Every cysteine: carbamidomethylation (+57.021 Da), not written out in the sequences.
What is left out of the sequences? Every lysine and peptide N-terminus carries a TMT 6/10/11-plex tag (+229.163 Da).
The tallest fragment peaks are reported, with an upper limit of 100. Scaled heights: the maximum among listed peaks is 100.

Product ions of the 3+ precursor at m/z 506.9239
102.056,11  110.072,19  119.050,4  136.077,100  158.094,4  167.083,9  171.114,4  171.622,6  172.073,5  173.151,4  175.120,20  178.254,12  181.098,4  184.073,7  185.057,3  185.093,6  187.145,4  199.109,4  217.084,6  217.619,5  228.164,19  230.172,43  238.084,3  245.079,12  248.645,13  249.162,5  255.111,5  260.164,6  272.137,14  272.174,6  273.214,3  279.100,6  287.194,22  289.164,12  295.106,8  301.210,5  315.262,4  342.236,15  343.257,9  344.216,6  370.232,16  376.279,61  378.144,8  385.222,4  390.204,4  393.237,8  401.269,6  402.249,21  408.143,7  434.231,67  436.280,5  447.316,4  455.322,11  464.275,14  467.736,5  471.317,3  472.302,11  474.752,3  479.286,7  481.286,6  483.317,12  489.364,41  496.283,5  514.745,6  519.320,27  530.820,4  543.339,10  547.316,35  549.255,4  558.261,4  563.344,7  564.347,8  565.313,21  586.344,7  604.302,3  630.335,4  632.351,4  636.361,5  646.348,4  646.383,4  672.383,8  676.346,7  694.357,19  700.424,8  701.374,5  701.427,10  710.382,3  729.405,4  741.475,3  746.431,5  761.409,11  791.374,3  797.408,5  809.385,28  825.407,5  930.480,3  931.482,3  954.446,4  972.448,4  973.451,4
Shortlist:
  GM[+15.9949]IYDEYINR (confidence 0.99)
Formula: C64[13C]4H104N15[15N]O21S
Calculated mass: 1517.7387 Da
Precursor error: +7.3 ppm
Explained intensity: 49%
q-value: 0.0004
Organism: Desulfitobacterium hafniense
Explained peaks:
102.056,imm(E)
136.077,imm(Y)
158.094,y1-NH3
175.120,y1
230.172,whole tag
272.137,y2-NH3
287.194,b1
289.164,y2
370.232,b2-CH4SO
385.222,y3-NH3
402.249,y3
408.143,internal YDE
434.231,b2
483.317,b3-CH4SO
519.320,a3
547.316,b3
565.313,y4
646.383,b4-CH4SO
676.346,y5-H2O
694.357,y5
710.382,b4
761.409,b5-CH4SO
791.374,y6-H2O
797.408,a5
809.385,y6
825.407,b5
954.446,b6
972.448,y7
973.451,y7 M+1

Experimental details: The sample originates from Desulfitobacterium hafniense DCB-2. Sample details: strain: DCB-2; material: cells; extract: OFF-Gel peptide fraction; fraction: 02. Proteins were cut into peptides with trypsin. MS2 spectra: HCD, acquired on Orbitrap Fusion Lumos.